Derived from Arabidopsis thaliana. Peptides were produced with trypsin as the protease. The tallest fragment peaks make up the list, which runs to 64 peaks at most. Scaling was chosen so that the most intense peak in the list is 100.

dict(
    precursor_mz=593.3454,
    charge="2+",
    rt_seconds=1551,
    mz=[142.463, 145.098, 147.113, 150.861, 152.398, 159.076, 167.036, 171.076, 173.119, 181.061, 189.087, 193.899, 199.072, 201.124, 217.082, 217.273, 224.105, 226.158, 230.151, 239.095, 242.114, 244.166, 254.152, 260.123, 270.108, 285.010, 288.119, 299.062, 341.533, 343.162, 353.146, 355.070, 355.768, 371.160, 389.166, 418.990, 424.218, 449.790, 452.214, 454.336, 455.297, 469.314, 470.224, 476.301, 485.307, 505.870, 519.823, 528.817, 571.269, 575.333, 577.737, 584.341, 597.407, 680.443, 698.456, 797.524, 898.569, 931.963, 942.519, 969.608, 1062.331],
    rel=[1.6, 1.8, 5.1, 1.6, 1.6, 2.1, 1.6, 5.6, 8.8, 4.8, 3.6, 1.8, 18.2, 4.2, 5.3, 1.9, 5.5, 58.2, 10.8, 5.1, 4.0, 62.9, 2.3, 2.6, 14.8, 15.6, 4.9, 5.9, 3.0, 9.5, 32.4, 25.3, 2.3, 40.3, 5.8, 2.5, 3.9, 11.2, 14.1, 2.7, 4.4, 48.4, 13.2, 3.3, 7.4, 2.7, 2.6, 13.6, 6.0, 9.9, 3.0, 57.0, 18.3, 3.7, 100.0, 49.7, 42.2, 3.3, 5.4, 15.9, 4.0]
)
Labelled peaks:
ion	m/z
y1	147.113
y2	244.166
y4	469.314
y5	597.407
y6	698.456
y7	797.524
y8	898.569
y8^2	449.790
y9	969.608
y9^2	485.307
b2	217.082
b3	288.119
b4	389.166
b9	942.519
y6-H2O	680.443
y9-H2O^2	476.301
y10-H2O^2	519.823
b2-H2O	199.072
b3-H2O	270.108
b4-H2O	371.160
b5-H2O	470.224
b6-H2O	571.269
a2	189.087
a3	260.123
p-H2O^2	584.341
SA internal	159.076
TV internal	201.124
TK internal	230.151
TKPK internal	455.297
Candidate peptides:
1) ESATVTKPKPK (confidence 99%)
Mods: none | Precursor error: -0.2 ppm | Intensity explained: 69% | Bond coverage: 8 of 10 | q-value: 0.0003 | Neutral mass: 1184.676 Da | Order not shown by the fragments: E1-S2, P8-K9